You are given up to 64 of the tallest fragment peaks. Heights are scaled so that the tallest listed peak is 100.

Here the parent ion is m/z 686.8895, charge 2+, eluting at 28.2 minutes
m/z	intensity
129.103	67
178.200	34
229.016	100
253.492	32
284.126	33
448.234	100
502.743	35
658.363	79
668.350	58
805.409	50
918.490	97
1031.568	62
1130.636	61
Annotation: 448.234 -> y(3), 918.490 -> y(7), 1031.568 -> y(8), 1130.636 -> y(9)
Proposed peptides:
#1 KNVLINKDIRC(cam) (0.99)
PTMs: carbamidomethylation on C11
Mass error: -0.9 ppm
Backbone bonds with an ion: 4 of 10
Protein: Calreticulin (CALR, P27797)
Location: 153-163
Precursor neutral mass: 1371.764 Da

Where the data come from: Taxon: Homo sapiens. Conditions of this sample: material: frontal cortex; clinical group: Alzheimer's disease. Enzymatic digestion was performed using Lys-N. For these measurements the instrument was Orbitrap Eclipse and fragmentation was done by HCD.